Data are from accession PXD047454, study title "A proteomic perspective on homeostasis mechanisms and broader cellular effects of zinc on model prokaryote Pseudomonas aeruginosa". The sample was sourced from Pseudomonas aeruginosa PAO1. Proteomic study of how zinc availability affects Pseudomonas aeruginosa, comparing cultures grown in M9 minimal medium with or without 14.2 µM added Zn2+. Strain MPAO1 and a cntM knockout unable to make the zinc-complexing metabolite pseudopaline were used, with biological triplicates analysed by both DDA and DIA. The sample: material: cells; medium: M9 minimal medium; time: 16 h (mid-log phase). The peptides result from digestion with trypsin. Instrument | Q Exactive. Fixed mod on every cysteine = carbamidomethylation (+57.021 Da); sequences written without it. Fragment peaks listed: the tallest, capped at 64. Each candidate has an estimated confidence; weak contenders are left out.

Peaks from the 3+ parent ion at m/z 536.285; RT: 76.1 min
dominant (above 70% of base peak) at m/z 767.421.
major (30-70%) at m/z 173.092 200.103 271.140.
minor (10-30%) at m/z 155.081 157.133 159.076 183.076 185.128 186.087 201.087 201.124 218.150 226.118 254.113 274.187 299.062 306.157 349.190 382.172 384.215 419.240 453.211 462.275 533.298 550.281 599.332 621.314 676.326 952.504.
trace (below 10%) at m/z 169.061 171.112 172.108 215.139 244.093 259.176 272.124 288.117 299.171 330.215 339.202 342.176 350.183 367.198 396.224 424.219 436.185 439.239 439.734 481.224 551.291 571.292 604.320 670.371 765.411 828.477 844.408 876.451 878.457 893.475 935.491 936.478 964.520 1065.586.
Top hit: EAAQAALGQPAHIMAK (high, 99%)
Molecular formula: C69H115N21O21S
Calculated monoisotopic mass: 1605.8297 Da
Intensity explained: 77%
Protein match: Polyphosphate kinase (ppk, P0DP44)
Residues: 521-536
Protein's organism: Pseudomonas aeruginosa
Precursor neutral mass: 1605.833 Da
Assignments:
ion	m/z
int(AL-CO)	157.13
int(LG)	171.11
int(AQ-CO)	172.11
a2	173.09
b2-H2O	183.08
int(AL)	185.13
int(GQ)	186.09
int(AQ)	200.10
b2	201.09
y2-NH3	201.12
y2	218.15
int(QP)	226.12
b3-H2O	254.11
int(AAQ)	271.14
b3	272.12
int(LGQ)	299.17
int(PAH)	306.16
int(AAQA)	342.18
y3	349.19
b4-H2O	382.17
y7++	384.22
int(LGQP)	396.22
int(PAHI)	419.24
y8-NH3++	439.73
b5-H2O	453.21
y4	462.28
y10++	533.30
int(PAHIM)	550.28
y5	599.33
b13-NH3++	621.31
y6	670.37
y7	767.42
y8-NH3	878.46
y9	952.50
y10	1065.59